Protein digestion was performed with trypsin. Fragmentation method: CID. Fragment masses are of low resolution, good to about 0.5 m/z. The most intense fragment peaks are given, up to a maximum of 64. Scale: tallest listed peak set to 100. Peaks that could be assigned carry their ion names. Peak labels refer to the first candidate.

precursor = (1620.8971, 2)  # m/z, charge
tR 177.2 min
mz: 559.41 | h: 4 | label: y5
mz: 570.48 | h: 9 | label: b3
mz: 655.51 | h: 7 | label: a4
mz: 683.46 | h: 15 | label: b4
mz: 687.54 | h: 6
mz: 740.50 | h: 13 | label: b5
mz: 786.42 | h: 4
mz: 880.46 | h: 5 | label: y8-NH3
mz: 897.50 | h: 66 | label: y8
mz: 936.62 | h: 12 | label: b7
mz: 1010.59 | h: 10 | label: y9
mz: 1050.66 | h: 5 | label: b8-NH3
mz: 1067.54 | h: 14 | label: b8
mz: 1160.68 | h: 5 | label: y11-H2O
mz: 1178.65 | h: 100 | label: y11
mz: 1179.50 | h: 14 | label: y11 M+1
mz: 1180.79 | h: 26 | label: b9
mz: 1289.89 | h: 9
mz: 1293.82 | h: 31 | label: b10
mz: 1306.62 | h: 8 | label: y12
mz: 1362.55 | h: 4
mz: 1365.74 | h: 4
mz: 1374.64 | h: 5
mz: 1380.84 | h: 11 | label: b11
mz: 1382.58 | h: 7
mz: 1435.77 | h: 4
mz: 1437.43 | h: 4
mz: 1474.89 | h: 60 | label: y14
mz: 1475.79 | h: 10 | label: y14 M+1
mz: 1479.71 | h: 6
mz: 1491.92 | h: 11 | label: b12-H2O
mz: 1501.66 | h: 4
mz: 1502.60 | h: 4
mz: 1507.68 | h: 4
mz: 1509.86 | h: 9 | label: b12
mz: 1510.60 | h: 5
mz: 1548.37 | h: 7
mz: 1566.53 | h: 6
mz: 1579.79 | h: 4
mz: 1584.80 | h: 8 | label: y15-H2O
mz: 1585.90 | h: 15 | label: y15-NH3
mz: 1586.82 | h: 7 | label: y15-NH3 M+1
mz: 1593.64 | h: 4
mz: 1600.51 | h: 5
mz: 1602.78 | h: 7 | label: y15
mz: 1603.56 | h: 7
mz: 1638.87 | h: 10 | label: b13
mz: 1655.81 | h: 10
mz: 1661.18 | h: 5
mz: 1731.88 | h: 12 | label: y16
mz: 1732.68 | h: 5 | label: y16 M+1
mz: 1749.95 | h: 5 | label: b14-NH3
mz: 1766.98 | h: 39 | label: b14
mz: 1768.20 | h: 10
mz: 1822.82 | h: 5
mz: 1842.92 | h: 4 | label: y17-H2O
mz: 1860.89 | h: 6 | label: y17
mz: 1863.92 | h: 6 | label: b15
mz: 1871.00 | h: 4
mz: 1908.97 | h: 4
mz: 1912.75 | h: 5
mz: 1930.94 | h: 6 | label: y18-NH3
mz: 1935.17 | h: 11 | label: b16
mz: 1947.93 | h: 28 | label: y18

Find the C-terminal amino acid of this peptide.
Arginine (R)

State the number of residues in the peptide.
Length: 28 residues.

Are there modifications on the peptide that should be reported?
Yes (a TMT 6/10/11-plex tag on the N-terminus).

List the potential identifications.
* [TMT6plex]-IINLGPVMLISEEQPAQPALPIQPEGTR, probability 0.99

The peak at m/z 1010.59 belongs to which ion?
Peak at m/z 1010.59, assigned y9: the last 9 residues (LPIQPEGTR), charge 1+.

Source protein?
Type 2 phosphatidylinositol 4,5-bisphosphate 4-phosphatase (Pip4p2, Q9CZX7), residues 124 to 151.